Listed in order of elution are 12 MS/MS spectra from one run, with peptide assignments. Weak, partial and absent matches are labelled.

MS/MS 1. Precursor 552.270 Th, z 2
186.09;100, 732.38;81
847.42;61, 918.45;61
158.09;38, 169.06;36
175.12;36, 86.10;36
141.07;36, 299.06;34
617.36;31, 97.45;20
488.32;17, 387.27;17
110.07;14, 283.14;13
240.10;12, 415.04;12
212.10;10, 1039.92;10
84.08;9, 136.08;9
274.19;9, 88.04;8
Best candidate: ANADDETLVR
Reliability: 99%
Theoretical neutral mass: 1102.5255 Da; Bond coverage: 8 of 9; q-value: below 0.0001; Residues the ladder does not order: A1-N2
Fragment matches: b2 (186.09), y6 (732.38), y7 (847.42), y8 (918.45), a2 (158.09), b2-NH3 (169.06), y1 (175.12), L/I immonium (86.10), y5 (617.36), y4 (488.32), y3 (387.27), b3-NH3 (240.10), y2 (274.19), D immonium (88.04)

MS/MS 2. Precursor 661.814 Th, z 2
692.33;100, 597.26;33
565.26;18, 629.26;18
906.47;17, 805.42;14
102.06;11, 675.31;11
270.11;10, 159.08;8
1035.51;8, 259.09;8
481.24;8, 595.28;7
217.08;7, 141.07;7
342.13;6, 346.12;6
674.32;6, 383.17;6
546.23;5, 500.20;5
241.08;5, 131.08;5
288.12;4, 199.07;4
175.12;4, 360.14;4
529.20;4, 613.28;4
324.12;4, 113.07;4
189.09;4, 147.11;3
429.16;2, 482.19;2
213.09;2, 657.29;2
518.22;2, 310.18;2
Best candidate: ASEETLPNGNYK
Reliability: 99%
Theoretical neutral mass: 1321.6150 Da; Bond coverage: 9 of 11; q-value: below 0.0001; Residues the ladder does not order: A1-S2, G9-N10
Fragment matches: y6 (692.33), y8 (906.47), y7 (805.42), E immonium (102.06), y6-NH3 (675.31), b3-H2O (270.11), b2 (159.08), y9 (1035.51), int(EE) (259.09), y4 (481.24), y5 (595.28), int(SE) (217.08), b2-H2O (141.07), int(EET-H2O) (342.13), int(SEE) (346.12), int(PNGN) (383.17), int(PNGNY) (546.23), b5-H2O (500.20), int(EE-H2O) (241.08), a2 (131.08), b3 (288.12), int(SE-H2O) (199.07), int(EET) (360.14), b6-H2O (613.28), int(SE-CO) (189.09), y1 (147.11), y2 (310.18)

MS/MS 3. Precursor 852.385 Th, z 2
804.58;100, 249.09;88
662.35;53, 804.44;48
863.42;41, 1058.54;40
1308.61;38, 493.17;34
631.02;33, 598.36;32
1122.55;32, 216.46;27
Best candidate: M(ox)TFDASTASNPASM(ox)IK
Reliability: 90%
Theoretical neutral mass: 1702.7542 Da; Bond coverage: 5 of 15; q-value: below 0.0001; Residues the ladder does not order: M1-T2, D4-A5, S6-A8, S9-N10, P11-K16
Fragment matches: b2 (249.09), y6 (662.35), y8 (863.42), y11-CH4SO (1058.54), y13 (1308.61), b4-H2O (493.17), y6-CH4SO (598.36), y11 (1122.55)

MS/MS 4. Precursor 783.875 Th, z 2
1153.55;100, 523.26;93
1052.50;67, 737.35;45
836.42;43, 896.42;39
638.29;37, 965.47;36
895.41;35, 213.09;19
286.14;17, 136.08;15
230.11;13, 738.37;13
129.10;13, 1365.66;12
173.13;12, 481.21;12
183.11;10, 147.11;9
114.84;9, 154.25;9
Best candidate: DGLQTSEVVDGYQR
Reliability: 99%
Theoretical neutral mass: 1565.7322 Da; Bond coverage: 8 of 13; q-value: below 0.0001; Residues the ladder does not order: D1-L3, G11-R14
Fragment matches: y10 (1153.55), y4 (523.26), y9 (1052.50), y6 (737.35), y7 (836.42), y5 (638.29), y8 (965.47), b3 (286.14), Y immonium (136.08), int(QT) (230.11)

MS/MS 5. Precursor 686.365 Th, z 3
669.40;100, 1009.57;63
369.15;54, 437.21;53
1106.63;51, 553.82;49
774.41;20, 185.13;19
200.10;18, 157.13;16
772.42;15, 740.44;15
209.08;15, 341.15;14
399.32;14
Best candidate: ALSDQPPNQPPATAPAVAVGR
Reliability: 90%
Theoretical neutral mass: 2056.0702 Da; Bond coverage: 5 of 20; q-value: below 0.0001; Residues the ladder does not order: A1-L2, S3-Q9, P11-T13, P15-R21
Fragment matches: y7 (669.40), y11 (1009.57), int(QPPN) (437.21), y12 (1106.63), y12++ (553.82), b2 (185.13), a2 (157.13), y8 (740.44)

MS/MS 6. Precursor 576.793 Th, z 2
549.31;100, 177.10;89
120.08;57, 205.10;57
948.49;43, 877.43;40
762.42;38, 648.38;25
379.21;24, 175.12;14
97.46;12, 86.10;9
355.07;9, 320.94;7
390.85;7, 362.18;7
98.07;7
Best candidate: GFADNVGIGFR
Reliability: 99%
Theoretical neutral mass: 1151.5724 Da; Bond coverage: 6 of 10; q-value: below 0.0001; Residues the ladder does not order: G1-F2, A3-D4, G7-I8, G9-F10
Fragment matches: y5 (549.31), a2 (177.10), F immonium (120.08), b2 (205.10), y9 (948.49), y7 (762.42), y6 (648.38), y3 (379.21), y1 (175.12), L/I immonium (86.10), y3-NH3 (362.18)

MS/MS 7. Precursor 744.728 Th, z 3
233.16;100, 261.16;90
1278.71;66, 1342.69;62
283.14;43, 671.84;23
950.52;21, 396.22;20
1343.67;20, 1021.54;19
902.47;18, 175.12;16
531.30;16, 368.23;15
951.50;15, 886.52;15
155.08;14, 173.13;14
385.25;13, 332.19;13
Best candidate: FLAPGGALYPSHASIFM(ox)APIR
Reliability: 90%
Theoretical neutral mass: 2231.1561 Da; Bond coverage: 8 of 20; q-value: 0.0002; Residues the ladder does not order: F1-L2, G5-Y9, P10-H12, S14-A18, P19-I20
Fragment matches: a2 (233.16), b2 (261.16), y12 (1342.69), int(APGG) (283.14), y12++ (671.84), y8 (950.52), int(PGGAL) (396.22), y9 (1021.54), y17++ (902.47), y1 (175.12), y3-NH3 (368.23), y8-CH4SO (886.52), int(PG) (155.08), y3 (385.25), b3 (332.19)

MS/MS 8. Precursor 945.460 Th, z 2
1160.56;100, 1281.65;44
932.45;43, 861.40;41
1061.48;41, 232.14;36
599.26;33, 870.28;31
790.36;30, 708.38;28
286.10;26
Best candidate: SESLEAIVEAASLNEDGR
Reliability: 90%
Theoretical neutral mass: 1888.9014 Da; Bond coverage: 6 of 17; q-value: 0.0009; Residues the ladder does not order: S1-I7, S12-D16, G17-R18
Fragment matches: y11 (1160.56), y9 (932.45), y8 (861.40), y10 (1061.48), y2 (232.14), b6-H2O (599.26), y7 (790.36), b3-H2O (286.10)

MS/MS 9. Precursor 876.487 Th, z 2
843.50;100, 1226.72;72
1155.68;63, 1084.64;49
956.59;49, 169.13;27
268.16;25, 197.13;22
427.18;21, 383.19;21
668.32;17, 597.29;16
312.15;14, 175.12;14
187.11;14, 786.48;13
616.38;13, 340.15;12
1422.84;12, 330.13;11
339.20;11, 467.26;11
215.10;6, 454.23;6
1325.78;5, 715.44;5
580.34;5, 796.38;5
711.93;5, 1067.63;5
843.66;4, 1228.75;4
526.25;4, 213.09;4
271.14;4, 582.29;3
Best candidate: DVDPVAAQIGAVNTLIR
Reliability: 99%
Theoretical neutral mass: 1750.9577 Da; Bond coverage: 12 of 16; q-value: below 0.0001; Residues the ladder does not order: D1-V2, N13-I16
Fragment matches: y8 (843.50), y12 (1226.72), y11 (1155.68), y10 (1084.64), y9 (956.59), int(PV-CO) (169.13), int(PVA) (268.16), int(PV) (197.13), b4 (427.18), int(DPVA) (383.19), b7 (668.32), b6 (597.29), int(VDP) (312.15), y1 (175.12), a2 (187.11), y7 (786.48), y5 (616.38), y14 (1422.84), b3 (330.13), int(PVAA) (339.20), int(PVAAQ) (467.26), b2 (215.10), y13 (1325.78), y6 (715.44), int(PVAAQI) (580.34), b8 (796.38), y14++ (711.93), y10-NH3 (1067.63), b5 (526.25), int(DP) (213.09), int(AAQ) (271.14)

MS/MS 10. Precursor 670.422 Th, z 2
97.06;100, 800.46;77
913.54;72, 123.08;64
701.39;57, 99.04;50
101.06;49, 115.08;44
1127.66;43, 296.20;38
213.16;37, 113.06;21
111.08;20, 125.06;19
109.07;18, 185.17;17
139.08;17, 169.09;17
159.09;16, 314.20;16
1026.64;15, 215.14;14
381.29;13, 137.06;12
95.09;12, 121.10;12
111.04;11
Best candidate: VLTILVNGLLER
Reliability: 90%
Theoretical neutral mass: 1338.8235 Da; Bond coverage: 5 of 11; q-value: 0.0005; Residues the ladder does not order: V1-L2, N7-R12
Fragment matches: y7 (800.46), y8 (913.54), y6 (701.39), b3-H2O (296.20), b2 (213.16), a2 (185.17), b3 (314.20), y9 (1026.64), int(LT) (215.14)

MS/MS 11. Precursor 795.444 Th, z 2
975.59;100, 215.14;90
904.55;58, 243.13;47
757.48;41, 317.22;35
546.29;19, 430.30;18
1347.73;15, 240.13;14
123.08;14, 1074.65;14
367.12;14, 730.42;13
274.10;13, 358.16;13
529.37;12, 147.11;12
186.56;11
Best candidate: LEDGTVAFLDVIAVK
Reliability: 99%
Theoretical neutral mass: 1588.8712 Da; Bond coverage: 10 of 14; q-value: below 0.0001; Residues the ladder does not order: L1-E2, G4-T5, L9-D10, A13-V14
Fragment matches: y9 (975.59), a2 (215.14), y8 (904.55), b2 (243.13), y7 (757.48), y3 (317.22), y4 (430.30), y13 (1347.73), y10 (1074.65), int(DGT) (274.10), b3 (358.16), y5 (529.37), y1 (147.11)

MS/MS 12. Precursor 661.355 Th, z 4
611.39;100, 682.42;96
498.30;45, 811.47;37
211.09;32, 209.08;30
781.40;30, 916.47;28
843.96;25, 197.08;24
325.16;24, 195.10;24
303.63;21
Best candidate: RLEVIAETGLTQADHLLELYETK
Reliability: 60%
Fragment matches: b5 (611.39), b6 (682.42), b4 (498.30), b7 (811.47), y16++ (916.47)

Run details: The sample originates from Chlamydomonas reinhardtii. The sample: material: soluble secretome of mating gametes; extract: SDS-PAGE gel slice, tryptic digest. Protein cleavage by trypsin. Instrument | Orbitrap Fusion.